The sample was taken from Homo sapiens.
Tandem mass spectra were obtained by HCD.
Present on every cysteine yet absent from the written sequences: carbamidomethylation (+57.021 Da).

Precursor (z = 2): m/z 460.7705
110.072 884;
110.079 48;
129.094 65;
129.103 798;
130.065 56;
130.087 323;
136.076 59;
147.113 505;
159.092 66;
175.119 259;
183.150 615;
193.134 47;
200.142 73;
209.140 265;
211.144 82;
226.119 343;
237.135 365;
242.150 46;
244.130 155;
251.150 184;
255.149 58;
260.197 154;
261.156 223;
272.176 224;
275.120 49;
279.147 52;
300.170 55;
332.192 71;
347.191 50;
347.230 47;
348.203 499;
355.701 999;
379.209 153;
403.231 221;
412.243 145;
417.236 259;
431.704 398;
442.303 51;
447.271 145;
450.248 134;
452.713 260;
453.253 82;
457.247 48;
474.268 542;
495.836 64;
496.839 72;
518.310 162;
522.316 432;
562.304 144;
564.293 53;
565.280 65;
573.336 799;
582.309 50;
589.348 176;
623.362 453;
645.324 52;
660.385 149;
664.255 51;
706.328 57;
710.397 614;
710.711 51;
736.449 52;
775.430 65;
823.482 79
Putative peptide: PLHVAAANK
Chance of being right: 0.99
Alternative assignments: none found
Mods: none
Elemental formula: C41H69N13O11
Calculated monoisotopic mass: 919.5240 Da
Error: +2.7 ppm
Backbone bonds with an ion: 8 of 8
Observed mass: 919.526 Da
Order not fixed by the main ion series: none
Identified fragments:
110.072 884 <immonium H>;
110.079 48 <unassigned>;
129.094 65 <unassigned>;
129.103 798 <y1-H2O>;
130.065 56 <unassigned>;
130.087 323 <y1-NH3>;
136.076 59 <unassigned>;
147.113 505 <y1>;
159.092 66 <unassigned>;
175.119 259 <unassigned>;
183.150 615 <a2>;
193.134 47 <b2-H2O>;
200.142 73 <unassigned>;
209.140 265 <internal HV-CO>;
211.144 82 <b2>;
226.119 343 <unassigned>;
237.135 365 <internal HV>;
242.150 46 <internal VAA>;
244.130 155 <y2-NH3>;
251.150 184 <internal LH>;
255.149 58 <unassigned>;
260.197 154 <unassigned>;
261.156 223 <y2>;
272.176 224 <unassigned>;
275.120 49 <unassigned>;
279.147 52 <unassigned>;
300.170 55 <unassigned>;
332.192 71 <y3>;
347.191 50 <y7-NH3++>;
347.230 47 <unassigned>;
348.203 499 <b3>;
355.701 999 <y7++>;
379.209 153 <b8-NH3++>;
403.231 221 <y4>;
412.243 145 <y8++>;
417.236 259 <unassigned>;
431.704 398 <unassigned>;
442.303 51 <unassigned>;
447.271 145 <b4>;
450.248 134 <unassigned>;
452.713 260 <unassigned>;
453.253 82 <unassigned>;
457.247 48 <unassigned>;
474.268 542 <y5>;
495.836 64 <unassigned>;
496.839 72 <unassigned>;
518.310 162 <b5>;
522.316 432 <unassigned>;
562.304 144 <unassigned>;
564.293 53 <unassigned>;
565.280 65 <unassigned>;
573.336 799 <y6>;
582.309 50 <unassigned>;
589.348 176 <b6>;
623.362 453 <unassigned>;
645.324 52 <unassigned>;
660.385 149 <b7>;
664.255 51 <unassigned>;
706.328 57 <unassigned>;
710.397 614 <y7>;
710.711 51 <unassigned>;
736.449 52 <unassigned>;
775.430 65 <unassigned>;
823.482 79 <y8>